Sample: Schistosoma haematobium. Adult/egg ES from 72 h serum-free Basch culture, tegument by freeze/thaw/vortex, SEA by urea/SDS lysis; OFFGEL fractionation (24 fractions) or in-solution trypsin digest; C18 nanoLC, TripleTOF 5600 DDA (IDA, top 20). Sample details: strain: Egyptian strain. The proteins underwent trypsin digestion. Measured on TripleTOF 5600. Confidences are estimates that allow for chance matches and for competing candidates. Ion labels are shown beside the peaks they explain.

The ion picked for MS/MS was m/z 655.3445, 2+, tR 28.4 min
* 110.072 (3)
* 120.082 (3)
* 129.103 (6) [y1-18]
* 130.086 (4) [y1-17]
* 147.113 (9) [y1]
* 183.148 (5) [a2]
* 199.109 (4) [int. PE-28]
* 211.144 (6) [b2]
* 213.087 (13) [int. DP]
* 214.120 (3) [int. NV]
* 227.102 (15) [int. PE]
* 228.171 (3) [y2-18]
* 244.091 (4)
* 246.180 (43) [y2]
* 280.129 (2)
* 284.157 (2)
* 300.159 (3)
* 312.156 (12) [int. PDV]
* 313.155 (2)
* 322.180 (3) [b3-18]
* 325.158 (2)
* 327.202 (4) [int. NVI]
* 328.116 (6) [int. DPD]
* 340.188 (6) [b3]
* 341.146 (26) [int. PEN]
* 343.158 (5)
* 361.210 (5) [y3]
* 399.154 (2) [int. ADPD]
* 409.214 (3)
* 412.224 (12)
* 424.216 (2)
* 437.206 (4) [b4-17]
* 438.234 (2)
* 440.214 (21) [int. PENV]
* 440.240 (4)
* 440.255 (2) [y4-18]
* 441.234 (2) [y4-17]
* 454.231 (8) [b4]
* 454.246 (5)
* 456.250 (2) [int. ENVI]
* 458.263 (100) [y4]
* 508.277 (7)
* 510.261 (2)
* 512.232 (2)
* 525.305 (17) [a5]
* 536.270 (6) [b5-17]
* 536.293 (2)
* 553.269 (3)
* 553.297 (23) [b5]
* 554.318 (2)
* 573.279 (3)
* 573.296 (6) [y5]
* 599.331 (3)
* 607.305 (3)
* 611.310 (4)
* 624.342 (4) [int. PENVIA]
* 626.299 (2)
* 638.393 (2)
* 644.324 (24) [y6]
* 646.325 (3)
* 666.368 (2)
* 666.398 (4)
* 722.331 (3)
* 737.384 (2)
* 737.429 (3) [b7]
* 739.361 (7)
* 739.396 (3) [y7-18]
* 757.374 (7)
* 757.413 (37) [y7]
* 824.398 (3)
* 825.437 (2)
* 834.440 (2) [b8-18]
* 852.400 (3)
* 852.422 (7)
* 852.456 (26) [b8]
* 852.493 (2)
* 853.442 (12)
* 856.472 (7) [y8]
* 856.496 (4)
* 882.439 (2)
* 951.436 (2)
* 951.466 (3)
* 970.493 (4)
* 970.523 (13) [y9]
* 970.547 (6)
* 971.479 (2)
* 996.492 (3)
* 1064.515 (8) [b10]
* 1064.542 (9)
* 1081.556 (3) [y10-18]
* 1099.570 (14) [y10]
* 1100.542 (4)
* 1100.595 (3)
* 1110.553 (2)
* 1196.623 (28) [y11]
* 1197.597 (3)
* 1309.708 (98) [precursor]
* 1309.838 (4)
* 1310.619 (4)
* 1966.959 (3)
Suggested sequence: LPENVIADPDVK (strong, 90%)
PTMs: none; Chemical formula: C58H96N14O20; Calculated monoisotopic mass: 1308.6925 Da; Intensity explained: 76%; Bond coverage: 11 of 11; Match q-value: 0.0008